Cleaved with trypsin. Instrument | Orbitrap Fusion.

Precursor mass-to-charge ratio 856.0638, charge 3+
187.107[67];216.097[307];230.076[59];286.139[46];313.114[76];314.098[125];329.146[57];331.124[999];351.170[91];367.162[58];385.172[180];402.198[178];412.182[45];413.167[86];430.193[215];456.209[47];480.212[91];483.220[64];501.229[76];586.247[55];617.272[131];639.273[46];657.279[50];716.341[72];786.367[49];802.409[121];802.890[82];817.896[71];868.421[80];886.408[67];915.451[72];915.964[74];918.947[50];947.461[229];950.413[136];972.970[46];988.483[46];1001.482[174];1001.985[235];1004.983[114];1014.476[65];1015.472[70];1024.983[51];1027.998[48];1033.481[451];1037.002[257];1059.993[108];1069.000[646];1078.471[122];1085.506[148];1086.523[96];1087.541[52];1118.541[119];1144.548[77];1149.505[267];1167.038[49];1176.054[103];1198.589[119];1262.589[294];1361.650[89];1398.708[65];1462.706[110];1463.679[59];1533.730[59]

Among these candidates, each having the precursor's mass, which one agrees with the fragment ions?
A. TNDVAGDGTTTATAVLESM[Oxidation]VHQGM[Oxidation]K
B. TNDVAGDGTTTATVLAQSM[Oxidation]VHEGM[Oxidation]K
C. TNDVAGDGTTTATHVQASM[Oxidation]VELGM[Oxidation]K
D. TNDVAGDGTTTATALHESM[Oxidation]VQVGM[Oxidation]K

TNDVAGDGTTTATVLAQSM[Oxidation]VHEGM[Oxidation]K, labeled B.

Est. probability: 0.99
Peak assignments:
351.170	y3
480.212	y4
617.272	y5
716.341	y6
950.413	y8
1078.471	y9
1149.505	y10
1262.589	y11
1361.650	y12
1462.706	y13
1533.730	y14
817.896	y15++
868.421	y16++
918.947	y17++
947.461	y18++
1004.983	y19++
1033.481	y20++
1069.000	y21++
1118.541	y22++
1176.054	y23++
216.097	b2
331.124	b3
430.193	b4
501.229	b5
886.408	y8-CH4SO
1085.506	y10-CH4SO
1198.589	y11-CH4SO
1398.708	y13-CH4SO
972.970	y19-CH4SO++
1001.482	y20-CH4SO++
1024.983	y20-NH3++
1037.002	y21-CH4SO++
1059.993	y21-H2O++
1167.038	y23-H2O++
313.114	b3-H2O
314.098	b3-NH3
412.182	b4-H2O
413.167	b4-NH3
483.220	b5-H2O
402.198	a4
230.076	int ND
286.139	int DVA
329.146	int NDV
1001.985	y20-CH4SO++ isotope